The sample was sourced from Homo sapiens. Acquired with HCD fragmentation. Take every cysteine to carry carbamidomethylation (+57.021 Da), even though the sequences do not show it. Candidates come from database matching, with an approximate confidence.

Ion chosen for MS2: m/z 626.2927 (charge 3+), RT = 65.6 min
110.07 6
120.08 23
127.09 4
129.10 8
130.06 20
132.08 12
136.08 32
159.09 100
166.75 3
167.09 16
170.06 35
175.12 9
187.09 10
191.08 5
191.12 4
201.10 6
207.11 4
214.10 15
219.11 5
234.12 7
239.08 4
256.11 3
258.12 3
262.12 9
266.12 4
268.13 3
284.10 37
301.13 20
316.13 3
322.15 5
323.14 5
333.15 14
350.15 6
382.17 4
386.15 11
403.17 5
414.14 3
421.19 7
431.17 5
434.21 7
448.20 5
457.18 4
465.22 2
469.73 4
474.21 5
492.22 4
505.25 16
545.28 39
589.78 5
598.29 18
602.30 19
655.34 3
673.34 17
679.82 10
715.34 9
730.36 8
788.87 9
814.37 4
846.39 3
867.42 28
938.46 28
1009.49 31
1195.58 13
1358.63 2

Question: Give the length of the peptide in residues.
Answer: It has 15 residues.

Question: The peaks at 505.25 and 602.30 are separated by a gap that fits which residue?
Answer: Observed 97.05, residue mass 97.05, matched to proline (P).

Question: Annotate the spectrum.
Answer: 505.25 is y4, 602.30 is y5 +P, 730.36 is y6 +Q, 867.42 is y7 +H, 434.21 is y7++, 938.46 is y8 +A, 469.73 is y8++, 1009.49 is y9 +A, 1195.58 is y10 +W, 598.29 is y10++, 1358.63 is y11 +Y, 679.82 is y11++, 715.34 is y12++ +A, 788.87 is y13++ +F, 301.13 is b2 +WN, 448.20 is b3 +F, 589.78 is y10-NH3++, 284.10 is b2-NH3, 431.17 is b3-NH3, 814.37 is b13-H2O++, 191.12 is internal-FA-CO, 219.11 is internal-FA, 234.12 is internal-NF-CO, 258.12 is internal-WA, 262.12 is internal-NF, 266.12 is internal-HQ, 322.15 is internal-YW-CO, 333.15 is internal-NFA, 350.15 is internal-YW, 382.17 is internal-FAY, 421.19 is internal-AYW, 492.22 is internal-AYWA, 110.07 is immonium H, 120.08 is immonium F, 136.08 is immonium Y, 159.09 is immonium W

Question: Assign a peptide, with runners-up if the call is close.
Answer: WNFAYWAAHQPWSRG
Confidence: confident